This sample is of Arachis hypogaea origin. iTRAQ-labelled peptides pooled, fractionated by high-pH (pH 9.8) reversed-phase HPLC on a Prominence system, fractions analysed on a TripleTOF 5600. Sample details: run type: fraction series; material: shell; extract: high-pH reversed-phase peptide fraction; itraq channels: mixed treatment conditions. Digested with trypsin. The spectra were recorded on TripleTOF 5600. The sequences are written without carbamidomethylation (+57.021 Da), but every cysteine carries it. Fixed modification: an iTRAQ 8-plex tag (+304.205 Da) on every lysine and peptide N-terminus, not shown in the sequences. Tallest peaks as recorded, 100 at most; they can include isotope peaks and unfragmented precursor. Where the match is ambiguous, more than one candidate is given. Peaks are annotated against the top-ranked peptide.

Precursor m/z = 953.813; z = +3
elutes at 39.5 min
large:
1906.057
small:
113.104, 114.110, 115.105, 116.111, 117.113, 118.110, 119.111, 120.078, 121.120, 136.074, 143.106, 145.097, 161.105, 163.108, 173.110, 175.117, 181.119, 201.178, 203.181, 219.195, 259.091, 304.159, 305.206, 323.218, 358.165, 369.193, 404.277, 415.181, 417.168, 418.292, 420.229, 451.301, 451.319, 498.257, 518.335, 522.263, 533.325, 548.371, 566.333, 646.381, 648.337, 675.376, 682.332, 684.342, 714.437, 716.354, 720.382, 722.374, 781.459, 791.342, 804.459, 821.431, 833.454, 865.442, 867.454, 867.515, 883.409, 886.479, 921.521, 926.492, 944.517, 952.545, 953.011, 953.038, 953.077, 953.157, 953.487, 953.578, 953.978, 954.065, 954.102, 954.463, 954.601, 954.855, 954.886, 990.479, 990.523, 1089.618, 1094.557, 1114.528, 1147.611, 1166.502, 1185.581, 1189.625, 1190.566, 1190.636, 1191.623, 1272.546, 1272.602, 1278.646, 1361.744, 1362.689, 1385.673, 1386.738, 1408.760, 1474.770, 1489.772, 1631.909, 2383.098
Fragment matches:
- y1, 175.117
- y4, 522.263
- y6, 722.374
- y9, 1114.528
- y10, 1185.581
- y11, 1272.602
- y12, 1385.673
- b5, 804.459
- b7, 990.523
- b12, 1474.770
- y7-H2O, 867.454
- y12-H2O^2+, 684.342
- Imm-Y, 136.074
- reporter, 113.104
- reporter, 114.110
- reporter, 115.105
- reporter, 116.111
- reporter, 117.113
- reporter, 118.110
- reporter, 119.111
- reporter, 121.120
Possible peptides:
1. ELGAEGEVTGNILSANDYSLSYPR (confidence 0.90)
Modified residues: only the fixed ones; Molecular formula: C117[13C]7H195N32[15N]O44; Calculated monoisotopic mass: 2858.4241 Da; Matched intensity: 20%; Bond coverage: 9 of 23; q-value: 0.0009; From protein: Desiccation-related protein PCC13-62 (Ahy_B04g070067, A0A444ZEK5); Protein's organism: Arachis hypogaea; Residues whose order the peaks leave open: E1-E5, G6-E7, V8-I12, N16-Y18, S19-L20, S21-P23